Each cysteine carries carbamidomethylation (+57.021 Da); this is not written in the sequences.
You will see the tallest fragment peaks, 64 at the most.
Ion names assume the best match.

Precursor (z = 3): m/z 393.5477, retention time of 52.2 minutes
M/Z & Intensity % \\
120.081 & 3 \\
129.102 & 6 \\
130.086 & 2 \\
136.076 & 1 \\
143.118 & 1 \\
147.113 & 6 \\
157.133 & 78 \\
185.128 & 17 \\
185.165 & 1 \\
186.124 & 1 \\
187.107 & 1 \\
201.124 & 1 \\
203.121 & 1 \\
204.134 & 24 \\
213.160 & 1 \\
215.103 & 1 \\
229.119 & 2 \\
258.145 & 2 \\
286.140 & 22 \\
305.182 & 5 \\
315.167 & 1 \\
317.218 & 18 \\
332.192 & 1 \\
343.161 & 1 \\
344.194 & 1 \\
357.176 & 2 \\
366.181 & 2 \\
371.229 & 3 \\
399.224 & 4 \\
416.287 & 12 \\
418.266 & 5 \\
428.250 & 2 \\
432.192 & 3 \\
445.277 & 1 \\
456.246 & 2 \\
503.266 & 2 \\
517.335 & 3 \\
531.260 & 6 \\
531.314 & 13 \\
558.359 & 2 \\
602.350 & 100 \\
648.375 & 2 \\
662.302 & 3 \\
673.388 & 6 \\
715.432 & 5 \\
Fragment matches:
* 147.11 = y_1 +K
* 204.13 = y_2 +G
* 305.18 = y_3 +T
* 418.27 = y_4 +I
* 517.34 = y_5 +V
* 648.38 = y_6 +M
* 186.12 = b_2 +KG
* 432.19 = b_4 +DM
* 531.26 = b_5 +V
* 662.30 = b_6 +M
* 129.10 = y_1-H2O
* 130.09 = y_1-NH3
* 187.11 = y_2-NH3
* 201.12 = y_4-NH3 2+
* 503.27 = a_5
Matches:
#1 KGDMVMVITGK [near certain, 99%]
Chemical formula: C50H91N13O15S2
Measured neutral mass: 1177.621 Da
Order not fixed by the main ion series: K1-G2, D3-M4

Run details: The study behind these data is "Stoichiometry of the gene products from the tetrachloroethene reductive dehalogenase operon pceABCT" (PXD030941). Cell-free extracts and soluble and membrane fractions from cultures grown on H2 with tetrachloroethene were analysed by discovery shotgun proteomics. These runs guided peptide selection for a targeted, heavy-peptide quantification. Cleaved with trypsin. The peptides were measured on Orbitrap Exploris 480.